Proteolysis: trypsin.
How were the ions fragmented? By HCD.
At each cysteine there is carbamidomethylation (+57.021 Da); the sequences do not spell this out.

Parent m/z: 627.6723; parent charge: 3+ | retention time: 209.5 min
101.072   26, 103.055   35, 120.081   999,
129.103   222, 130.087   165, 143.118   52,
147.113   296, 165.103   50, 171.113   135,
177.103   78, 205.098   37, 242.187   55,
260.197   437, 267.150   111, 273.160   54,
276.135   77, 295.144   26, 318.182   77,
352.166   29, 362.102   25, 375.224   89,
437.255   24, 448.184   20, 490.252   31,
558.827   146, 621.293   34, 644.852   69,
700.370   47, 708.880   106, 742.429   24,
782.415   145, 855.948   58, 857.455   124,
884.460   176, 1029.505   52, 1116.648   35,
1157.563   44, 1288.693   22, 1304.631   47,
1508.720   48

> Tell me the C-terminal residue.
Lysine, written K.

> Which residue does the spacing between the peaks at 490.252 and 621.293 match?
Gap of 131.041 observed, consistent with residue mass 131.040 for methionine (M).

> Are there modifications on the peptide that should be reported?
No reportable modification.

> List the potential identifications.
1. IGFFQGDIRLLMDDLK | almost certain

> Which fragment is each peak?
| m/z | ion |
|---|---|
| 101.072 | immonium Q |
| 120.081 | immonium F |
| 129.103 | y1-H2O |
| 130.087 | y1-NH3 |
| 143.118 | a2 |
| 147.113 | y1 |
| 171.113 | b2 |
| 177.103 | internal GF-CO |
| 205.098 | internal GF |
| 242.187 | y2-H2O |
| 260.197 | y2 |
| 267.150 | internal FF-CO |
| 276.135 | internal FQ |
| 295.144 | internal FF |
| 318.182 | b3 |
| 352.166 | internal GFF |
| 362.102 | internal MDD |
| 375.224 | y3 |
| 448.184 | internal FQGD |
| 490.252 | y4 |
| 558.827 | y9++ |
| 621.293 | y5 |
| 644.852 | y11++ |
| 700.370 | y12-NH3++ |
| 708.880 | y12++ |
| 782.415 | y13++ |
| 855.948 | y14++ |
| 884.460 | y15++ |
| 1116.648 | y9 |
| 1288.693 | y11 |